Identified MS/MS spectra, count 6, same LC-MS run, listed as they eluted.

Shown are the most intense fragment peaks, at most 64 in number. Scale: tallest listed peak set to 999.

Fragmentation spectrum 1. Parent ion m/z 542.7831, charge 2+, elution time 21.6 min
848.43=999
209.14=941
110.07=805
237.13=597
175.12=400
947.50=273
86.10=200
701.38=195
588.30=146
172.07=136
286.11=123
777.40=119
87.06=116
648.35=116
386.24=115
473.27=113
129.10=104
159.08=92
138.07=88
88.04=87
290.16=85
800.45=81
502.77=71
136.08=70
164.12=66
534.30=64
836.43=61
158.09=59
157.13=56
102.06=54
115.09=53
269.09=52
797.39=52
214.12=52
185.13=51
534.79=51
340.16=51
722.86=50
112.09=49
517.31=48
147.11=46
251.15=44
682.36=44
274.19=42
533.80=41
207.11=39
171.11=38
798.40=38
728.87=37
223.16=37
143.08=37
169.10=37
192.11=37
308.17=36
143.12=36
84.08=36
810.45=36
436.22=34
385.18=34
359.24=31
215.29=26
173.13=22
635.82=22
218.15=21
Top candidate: HVAEMSAALR (firm)
Modifications: none; Mass error: +2.0 ppm; Share of listed intensity explained: 66%; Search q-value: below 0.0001; Organism: Frankia alni
Marked peaks:
L/I immonium 86.10
E immonium 102.06
H immonium 110.07
R-NH3 immonium 112.09
internal AA-CO 115.09
internal AA 143.08
internal VA-CO 143.12
internal AL-CO 157.13
y1-NH3 158.09
internal SA 159.08
internal VA 171.11
y1 175.12
internal AL 185.13
a2 209.14
b2 237.13
b3-H2O 290.16
b3 308.17
y3 359.24
y5 517.31
y6 648.35
y7 777.40
y8 848.43
y9 947.50

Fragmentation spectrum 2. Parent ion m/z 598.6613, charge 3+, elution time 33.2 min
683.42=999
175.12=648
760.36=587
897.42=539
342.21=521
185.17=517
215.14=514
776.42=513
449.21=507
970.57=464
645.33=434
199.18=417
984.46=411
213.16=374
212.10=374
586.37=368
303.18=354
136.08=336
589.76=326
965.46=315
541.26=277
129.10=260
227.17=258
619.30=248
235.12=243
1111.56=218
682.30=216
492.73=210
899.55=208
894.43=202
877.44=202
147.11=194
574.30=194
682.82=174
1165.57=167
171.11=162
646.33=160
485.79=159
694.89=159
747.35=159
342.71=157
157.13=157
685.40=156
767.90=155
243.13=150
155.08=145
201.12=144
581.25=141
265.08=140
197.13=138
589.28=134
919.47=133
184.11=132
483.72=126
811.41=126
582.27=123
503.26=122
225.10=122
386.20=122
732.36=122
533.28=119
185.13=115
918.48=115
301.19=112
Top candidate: EIYSVREPHPGGILAR (good)
Modifications: none; Mass error: +2.0 ppm; Share of listed intensity explained: 30%; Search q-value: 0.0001; Organism: Frankia alni
Marked peaks:
Y immonium 136.08
y1 175.12
internal PGG 212.10
a2 215.14
b2 243.13
y7++ 342.21
y6 586.37
y7 683.42
y13++ 694.89
y14++ 776.42
b7 877.44
b9 1111.56

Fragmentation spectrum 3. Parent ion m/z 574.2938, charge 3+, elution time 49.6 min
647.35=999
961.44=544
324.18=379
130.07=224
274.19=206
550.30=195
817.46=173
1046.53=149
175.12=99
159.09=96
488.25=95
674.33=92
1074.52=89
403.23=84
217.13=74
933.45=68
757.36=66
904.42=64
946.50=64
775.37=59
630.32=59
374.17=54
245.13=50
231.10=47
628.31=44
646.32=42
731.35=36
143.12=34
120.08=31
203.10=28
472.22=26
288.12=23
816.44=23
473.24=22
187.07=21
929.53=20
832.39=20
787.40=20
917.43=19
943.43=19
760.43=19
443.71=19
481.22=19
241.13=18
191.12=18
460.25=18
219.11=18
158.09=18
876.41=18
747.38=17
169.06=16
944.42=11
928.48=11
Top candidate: TRTEWTEGLPFEVR (firm)
Modifications: none; Mass error: +0.9 ppm; Share of listed intensity explained: 89%; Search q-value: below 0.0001; Organism: Frankia alni
Marked peaks:
F immonium 120.08
y1-NH3 158.09
W immonium 159.09
internal EG-H2O 169.06
y1 175.12
internal EG 187.07
internal TE-CO 203.10
internal PF-CO 217.13
internal TE 231.10
b2-NH3 241.13
internal PF 245.13
y2 274.19
internal TEG 288.12
y5++ 324.18
internal PFE 374.17
y3 403.23
b7-H2O++ 443.71
a4 460.25
b8-H2O++ 472.22
internal PFEV 473.24
b8++ 481.22
b4 488.25
y4 550.30
y5-NH3 630.32
y5 647.35
b5 674.33
a6 747.38
b6-H2O 757.36
y6 760.43
b6 775.37
y7 817.46
b7 904.42
y8-H2O 928.48
a8 933.45
b8-H2O 943.43
b8-NH3 944.42
y8 946.50
b8 961.44
a9 1046.53
b9 1074.52

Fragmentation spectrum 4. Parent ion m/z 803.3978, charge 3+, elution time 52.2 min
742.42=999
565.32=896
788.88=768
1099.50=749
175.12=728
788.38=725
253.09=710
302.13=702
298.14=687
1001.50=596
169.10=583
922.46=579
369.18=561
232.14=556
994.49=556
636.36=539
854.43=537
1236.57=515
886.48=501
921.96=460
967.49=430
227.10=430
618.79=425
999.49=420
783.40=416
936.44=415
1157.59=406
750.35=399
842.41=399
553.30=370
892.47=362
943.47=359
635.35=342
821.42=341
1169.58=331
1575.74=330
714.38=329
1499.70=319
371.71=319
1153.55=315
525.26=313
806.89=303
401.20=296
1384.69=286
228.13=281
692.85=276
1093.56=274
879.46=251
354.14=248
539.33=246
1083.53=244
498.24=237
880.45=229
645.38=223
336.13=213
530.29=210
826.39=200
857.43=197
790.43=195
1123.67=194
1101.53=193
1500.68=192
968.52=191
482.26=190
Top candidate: GVSPAEAIAIGDSASDLAM(+15.99)APHVGR (good)
Modifications: oxidation on M19; Mass error: -3.6 ppm; Share of listed intensity explained: 28%; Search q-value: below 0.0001; Organism: Frankia alni
Marked peaks:
y1 175.12
y2 232.14
internal PAE 298.14
internal PAEA 369.18
internal PAEAI 482.26
internal PAEAIA 553.30
y5 565.32
y6 636.36
y15++ 750.35
y7 783.40
y8-CH4SO 790.43
y16++ 806.89
y17++ 842.41
y8 854.43
y11 1169.58
y15 1499.70
Probable co-eluting peptide: DHTINIIDTPGHVDFTVEVER [z=3] - b2 253.09, b3 354.14, y7 879.46, y8 994.49, y9 1093.56, y12 1384.69

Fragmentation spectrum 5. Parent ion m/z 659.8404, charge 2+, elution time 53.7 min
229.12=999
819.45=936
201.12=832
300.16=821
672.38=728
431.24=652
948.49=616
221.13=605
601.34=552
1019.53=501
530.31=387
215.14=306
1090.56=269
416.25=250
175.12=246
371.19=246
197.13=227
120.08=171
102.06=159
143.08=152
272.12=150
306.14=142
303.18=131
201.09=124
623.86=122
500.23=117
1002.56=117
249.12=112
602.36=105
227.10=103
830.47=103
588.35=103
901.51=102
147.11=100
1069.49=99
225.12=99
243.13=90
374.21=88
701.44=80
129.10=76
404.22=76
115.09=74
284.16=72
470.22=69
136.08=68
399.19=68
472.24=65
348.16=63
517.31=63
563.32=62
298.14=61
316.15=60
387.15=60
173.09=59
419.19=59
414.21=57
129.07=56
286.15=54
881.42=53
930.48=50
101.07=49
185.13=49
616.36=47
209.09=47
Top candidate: DLAAEFAAVGAQR (firm)
Modifications: none; Mass error: -1.1 ppm; Share of listed intensity explained: 70%; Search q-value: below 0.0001; Organism: Frankia alni
Marked peaks:
Q immonium 101.07
E immonium 102.06
internal AA-CO 115.09
F immonium 120.08
internal GA 129.07
internal AA 143.08
y1 175.12
internal LA 185.13
a2 201.12
b2 229.12
internal AAE 272.12
y2-NH3 286.15
b3 300.16
y2 303.18
internal AEF 348.16
b4 371.19
y3 374.21
y4-NH3 414.21
y4 431.24
a5 472.24
b5 500.23
y5 530.31
y6 601.34
y7 672.38
y8 819.45
y9-H2O 930.48
y9 948.49
y10 1019.53
y11 1090.56

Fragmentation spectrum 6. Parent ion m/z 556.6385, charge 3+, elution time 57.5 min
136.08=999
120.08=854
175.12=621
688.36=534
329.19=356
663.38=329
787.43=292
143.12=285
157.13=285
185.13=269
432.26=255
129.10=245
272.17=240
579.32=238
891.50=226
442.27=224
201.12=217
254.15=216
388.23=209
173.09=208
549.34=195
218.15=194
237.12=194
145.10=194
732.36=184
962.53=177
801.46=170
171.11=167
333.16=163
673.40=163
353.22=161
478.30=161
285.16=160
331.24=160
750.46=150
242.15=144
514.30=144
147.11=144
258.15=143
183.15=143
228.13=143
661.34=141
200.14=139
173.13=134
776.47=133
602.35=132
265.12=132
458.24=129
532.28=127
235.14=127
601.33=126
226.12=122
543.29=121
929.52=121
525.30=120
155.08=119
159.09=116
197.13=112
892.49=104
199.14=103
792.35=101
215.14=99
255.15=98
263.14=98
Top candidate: ATVGITYADLNAFLAK (firm)
Modifications: none; Mass error: +0.4 ppm; Share of listed intensity explained: 55%; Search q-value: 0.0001; Organism: Frankia alni
Marked peaks:
F immonium 120.08
y1-H2O 129.10
Y immonium 136.08
internal GI-CO 143.12
a2 145.10
y1 147.11
b2-H2O 155.08
internal LA-CO 157.13
internal GI 171.11
b2 173.09
internal LA 185.13
internal IT-H2O 197.13
y2-H2O 200.14
y2-NH3 201.12
internal IT 215.14
y2 218.15
internal TY-CO 237.12
b3-H2O 254.15
internal TY 265.12
y3 331.24
internal NAF 333.16
y4 478.30
b6-H2O 525.30
y5 549.34
y6 663.38
b7-H2O 688.36
y7 776.47
y8 891.50
y9 962.53
Probable co-eluting peptide: NLGALVAEAVAESGGVGR [z=3] - y1 175.12, b2 228.13, b3 285.16, y4 388.23, y6 532.28, y8 732.36

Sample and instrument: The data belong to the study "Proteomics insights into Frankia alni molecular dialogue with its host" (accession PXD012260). The biological material was derived from Frankia alni ACN14a. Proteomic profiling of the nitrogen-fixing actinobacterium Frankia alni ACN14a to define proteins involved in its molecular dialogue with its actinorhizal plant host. enzyme=trypsin. The mass spectrometer was Q Exactive.